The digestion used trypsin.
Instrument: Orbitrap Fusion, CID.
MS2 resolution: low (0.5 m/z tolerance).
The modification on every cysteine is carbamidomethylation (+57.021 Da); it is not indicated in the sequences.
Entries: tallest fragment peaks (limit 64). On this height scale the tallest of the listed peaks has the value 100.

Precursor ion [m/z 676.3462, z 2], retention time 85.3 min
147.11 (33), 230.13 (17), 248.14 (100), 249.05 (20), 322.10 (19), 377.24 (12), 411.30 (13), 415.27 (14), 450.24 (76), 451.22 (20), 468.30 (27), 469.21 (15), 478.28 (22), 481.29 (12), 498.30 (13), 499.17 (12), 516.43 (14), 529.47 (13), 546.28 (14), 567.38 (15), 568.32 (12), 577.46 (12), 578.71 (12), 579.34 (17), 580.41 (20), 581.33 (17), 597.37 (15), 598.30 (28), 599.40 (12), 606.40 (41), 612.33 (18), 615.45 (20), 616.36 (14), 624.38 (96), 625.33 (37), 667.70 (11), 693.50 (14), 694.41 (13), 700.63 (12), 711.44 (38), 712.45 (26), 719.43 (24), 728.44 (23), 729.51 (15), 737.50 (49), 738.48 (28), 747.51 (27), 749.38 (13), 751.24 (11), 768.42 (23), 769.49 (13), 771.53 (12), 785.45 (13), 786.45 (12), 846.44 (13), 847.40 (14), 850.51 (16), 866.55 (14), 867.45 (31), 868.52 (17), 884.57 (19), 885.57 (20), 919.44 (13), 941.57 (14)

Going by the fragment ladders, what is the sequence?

The precursor's neutral mass is 1350.678 Da, given m/z 676.3462 and charge 2+.

y ladder, starting at 19.018 for water plus a proton, read from the C-terminus:
y1 147.11: +128.09 = K/Q
y2 248.14: +101.03 = T
y3 411.30: +163.16 = Y
y4 468.30: +57.00 = G
y5 567.38: +99.08 = V
y6 624.38: +57.00 = G
y7 737.50: +113.12 = L/I
y8 850.51: +113.01 = L/I
Last y ion to whole peptide (MH+): 501.18 = an open gap

b ladder, read from the N-terminal end, beginning with a proton (1.007):
b ion 415.27: +414.26 = an open gap
b ion 615.45: +200.18 = maybe A + E, or L/I + S, or T + V; order not shown
b ion 728.44: +112.99 = L/I
b ion 785.45: +57.01 = G
b ion 884.57: +99.12 = V
b ion 941.57: +57.00 = G
(MH+ - H2O) less the final b ion: 392.10 = an open gap

Between the cleavages of b 415.27 and y 850.51, by the precursor mass: 86.91 = S

What the steps support is <414.26>SLLGVGYT(K/Q); they leave the rest open. Leu and Ile weigh the same, so both are written L.

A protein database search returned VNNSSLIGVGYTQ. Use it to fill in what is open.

- VNNS: calculated 414.186, observed 414.26
Its calculated mass is 1350.678 Da, and the precursor gives 1350.678.

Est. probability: 99%
Peaks accounted for: y1 (147.11) | y2 (248.14) | y3 (411.30) | y4 (468.30) | y5 (567.38) | y6 (624.38) | y7 (737.50) | y8 (850.51) | b4 (415.27) | b6 (615.45) | b7 (728.44) | b8 (785.45) | b9 (884.57) | b10 (941.57) | y4-H2O (450.24) | y7-H2O (719.43) | b6-H2O (597.37) | b7-NH3 (711.44) | b8-NH3 (768.42) | b9-H2O (866.55) | precursor-H2O²⁺ (667.70) | y6 M+1 (625.33) | y7 M+1 (738.48) | b8-NH3 M+1 (769.49)